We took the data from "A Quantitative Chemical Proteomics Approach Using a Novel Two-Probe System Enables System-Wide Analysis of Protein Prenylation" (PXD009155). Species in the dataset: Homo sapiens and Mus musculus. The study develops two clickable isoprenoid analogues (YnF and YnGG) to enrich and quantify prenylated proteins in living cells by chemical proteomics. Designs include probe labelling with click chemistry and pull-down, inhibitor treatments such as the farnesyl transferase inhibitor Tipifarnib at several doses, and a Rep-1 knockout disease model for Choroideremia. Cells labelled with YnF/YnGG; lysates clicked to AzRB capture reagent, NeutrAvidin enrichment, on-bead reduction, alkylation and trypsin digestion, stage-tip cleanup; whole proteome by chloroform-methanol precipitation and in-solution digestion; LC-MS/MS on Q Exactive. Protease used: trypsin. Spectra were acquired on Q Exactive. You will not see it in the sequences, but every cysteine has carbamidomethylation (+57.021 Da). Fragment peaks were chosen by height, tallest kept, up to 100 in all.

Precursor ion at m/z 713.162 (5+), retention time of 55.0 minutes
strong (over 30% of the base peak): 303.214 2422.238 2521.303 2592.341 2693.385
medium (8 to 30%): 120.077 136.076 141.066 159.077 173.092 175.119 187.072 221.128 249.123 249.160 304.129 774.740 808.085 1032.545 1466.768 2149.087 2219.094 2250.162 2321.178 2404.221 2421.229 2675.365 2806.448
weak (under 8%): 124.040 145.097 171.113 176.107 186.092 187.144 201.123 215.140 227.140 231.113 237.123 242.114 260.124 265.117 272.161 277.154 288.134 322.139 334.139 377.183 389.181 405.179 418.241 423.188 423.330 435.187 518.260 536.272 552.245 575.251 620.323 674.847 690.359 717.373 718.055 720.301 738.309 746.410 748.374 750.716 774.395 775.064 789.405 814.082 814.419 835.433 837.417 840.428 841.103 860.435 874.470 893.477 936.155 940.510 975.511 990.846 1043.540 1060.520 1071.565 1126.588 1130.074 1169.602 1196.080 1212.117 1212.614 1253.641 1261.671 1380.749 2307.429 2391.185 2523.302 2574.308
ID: GEFTGTYITAVTATSNEIKESPLHGTQNTIN(-nh3)KR (doubtful, 15%) or GEFTGTYITAVTATSNEIKESPLHGTQN(-nh3)TINKR (doubtful, 15%) or GEFTGTYITAVTATSNEIKESPLHGTQ(-nh3)NTINKR (doubtful, 10%) or something else (tentative, 60%)
Measured neutral mass: 3560.774 Da
Fragment assignments (top candidate): 2693.385 is y25, 2422.238 is y22, 303.214 is y2, 2521.303 is y23, 2592.341 is y24, 2250.162 is y20, 187.072 is b2, 2806.448 is y26, 159.077 is a2, 136.076 is imm. Y, 2149.087 is y19, 2404.221 is y22-H2O, 2675.365 is y25-H2O, 2321.178 is y21, 249.160 is internal-YI-CO, 249.123 is internal-FT, 304.129 is internal-GTY-H2O, 808.085 is y22+++, 221.128 is internal-FT-CO, 175.119 is y1, 173.092 is internal-TA, 774.395 is y21+++, 334.139 is b3, 237.123 is internal-TY-CO, 738.309 is b7-H2O, 145.097 is internal-TA-CO, 272.161 is internal-TAV, 841.103 is y23+++, 322.139 is internal-GTY, 2574.308 is y24-H2O, 265.117 is internal-TY, 936.155 is y26+++, 435.187 is b4, 789.405 is y14++, 423.188 is internal-TGTY, 231.113 is internal-FT-H2O, 277.154 is internal-YI, 260.124 is internal-TGT, 575.251 is b6-H2O, 187.144 is internal-IT-CO, 201.123 is internal-VT, 242.114 is internal-TGT-H2O, 171.113 is internal-AV, 215.140 is internal-IT, 750.716 is y20+++